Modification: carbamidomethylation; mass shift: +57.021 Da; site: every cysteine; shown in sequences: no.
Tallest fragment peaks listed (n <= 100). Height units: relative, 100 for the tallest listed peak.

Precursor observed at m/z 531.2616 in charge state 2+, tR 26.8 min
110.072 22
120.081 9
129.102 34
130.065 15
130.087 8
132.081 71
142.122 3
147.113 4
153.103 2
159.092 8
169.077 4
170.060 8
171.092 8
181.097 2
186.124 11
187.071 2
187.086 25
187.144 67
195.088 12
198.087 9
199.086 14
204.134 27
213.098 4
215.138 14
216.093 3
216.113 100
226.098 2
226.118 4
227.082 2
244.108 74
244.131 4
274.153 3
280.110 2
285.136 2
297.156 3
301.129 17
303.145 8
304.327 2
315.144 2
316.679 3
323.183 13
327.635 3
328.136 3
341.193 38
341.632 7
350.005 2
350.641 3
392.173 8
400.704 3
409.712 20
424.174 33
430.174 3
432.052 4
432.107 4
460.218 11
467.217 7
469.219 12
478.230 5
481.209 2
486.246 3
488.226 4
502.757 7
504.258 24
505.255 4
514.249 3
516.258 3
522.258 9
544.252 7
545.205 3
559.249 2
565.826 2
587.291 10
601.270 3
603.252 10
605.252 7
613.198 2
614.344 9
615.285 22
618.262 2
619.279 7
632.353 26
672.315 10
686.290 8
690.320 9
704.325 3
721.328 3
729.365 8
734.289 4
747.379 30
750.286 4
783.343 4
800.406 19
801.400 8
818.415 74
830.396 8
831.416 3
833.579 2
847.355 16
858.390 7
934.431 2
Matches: {"GWADKYHGK": "secure"}
Modifications: none; Chemical formula: C49H68N14O13; Monoisotopic mass: 1060.5090 Da; Precursor error: -0.4 ppm; From protein: Aldehyde dehydrogenase, mitochondrial (ALDH2, P05091); Position in protein: 151-159; Protein's organism: Homo sapiens
Peak labels: 147.113 y1 | 204.134 y2 | 341.193 y3 | 504.258 y4 | 632.353 y5 | 316.679 y5^2 | 747.379 y6 | 818.415 y7 | 409.712 y7^2 | 244.108 b2 | 315.144 b3 | 430.174 b4 | 721.328 b6 | 858.390 b7 | 129.102 y1-H2O | 130.087 y1-NH3 | 186.124 y2-H2O | 323.183 y3-H2O | 486.246 y4-H2O | 729.365 y6-H2O | 800.406 y7-H2O | 400.704 y7-H2O^2 | 226.098 b2-H2O | 216.113 a2 | 830.396 a7 | 522.258 precursor-H2O^2 | 187.071 AD internal | 195.088 HG internal | 244.131 DK internal | 301.129 YH internal | 478.230 ADKY internal | 544.252 DKYH internal | 110.072 imm(H) | 159.092 imm(W)

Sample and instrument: The sample under study is from Homo sapiens. Fragmentation method: HCD.